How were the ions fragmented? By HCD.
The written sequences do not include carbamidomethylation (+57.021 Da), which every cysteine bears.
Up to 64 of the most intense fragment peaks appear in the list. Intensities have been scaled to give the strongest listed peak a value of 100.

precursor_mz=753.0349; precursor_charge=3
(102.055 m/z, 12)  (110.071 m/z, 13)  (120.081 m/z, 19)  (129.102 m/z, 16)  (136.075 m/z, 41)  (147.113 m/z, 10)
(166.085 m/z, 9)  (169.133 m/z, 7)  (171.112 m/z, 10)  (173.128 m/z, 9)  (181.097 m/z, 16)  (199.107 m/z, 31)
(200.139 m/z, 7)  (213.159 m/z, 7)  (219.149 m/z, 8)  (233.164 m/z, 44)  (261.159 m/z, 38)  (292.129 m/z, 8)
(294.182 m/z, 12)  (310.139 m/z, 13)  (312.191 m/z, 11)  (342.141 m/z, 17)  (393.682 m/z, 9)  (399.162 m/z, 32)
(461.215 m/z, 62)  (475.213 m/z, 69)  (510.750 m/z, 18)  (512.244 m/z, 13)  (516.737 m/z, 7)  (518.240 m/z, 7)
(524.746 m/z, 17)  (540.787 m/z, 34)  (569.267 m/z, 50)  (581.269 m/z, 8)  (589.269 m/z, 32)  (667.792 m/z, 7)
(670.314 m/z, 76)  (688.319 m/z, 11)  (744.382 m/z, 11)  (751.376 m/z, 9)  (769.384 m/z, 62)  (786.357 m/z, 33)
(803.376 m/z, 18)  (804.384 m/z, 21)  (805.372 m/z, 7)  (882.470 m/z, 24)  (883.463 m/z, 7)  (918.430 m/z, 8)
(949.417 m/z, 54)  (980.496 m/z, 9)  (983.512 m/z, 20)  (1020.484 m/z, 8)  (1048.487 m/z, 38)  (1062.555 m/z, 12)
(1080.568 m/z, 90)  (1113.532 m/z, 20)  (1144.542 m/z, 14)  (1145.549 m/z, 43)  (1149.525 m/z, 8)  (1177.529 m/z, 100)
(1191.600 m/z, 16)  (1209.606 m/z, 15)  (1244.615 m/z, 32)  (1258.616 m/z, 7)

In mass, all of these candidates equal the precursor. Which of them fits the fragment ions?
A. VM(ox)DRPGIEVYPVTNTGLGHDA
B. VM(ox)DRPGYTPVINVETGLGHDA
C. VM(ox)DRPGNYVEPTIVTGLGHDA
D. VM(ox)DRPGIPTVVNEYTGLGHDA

The answer is C, VM(ox)DRPGNYVEPTIVTGLGHDA. b and y ions matched: 7 for A, 6 for B, 21 for C and 8 for D.

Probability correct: 0.99
Identified fragments:
  102.055 imm(E)
  110.071 imm(H)
  136.075 imm(Y)
  171.112 internal GL
  181.097 internal PT-H2O
  199.107 internal PT
  213.159 internal IV
  294.182 internal PTI-H2O
  312.191 internal PTI
  342.141 y3
  393.682 b7^2
  399.162 y4
  475.213 b8^2
  512.244 y5
  518.240 b4
  524.746 b9^2
  540.787 y11^2
  569.267 y6
  589.269 b10^2
  670.314 y7
  688.319 b12^2
  751.376 y8-H2O
  769.384 y8
  786.357 b7
  882.470 y9
  949.417 b8
  983.512 y10
  1048.487 b9
  1062.555 y11-H2O
  1080.568 y11
  1113.532 b10-CH4SO
  1177.529 b10
  1191.600 y12-H2O
  1209.606 y12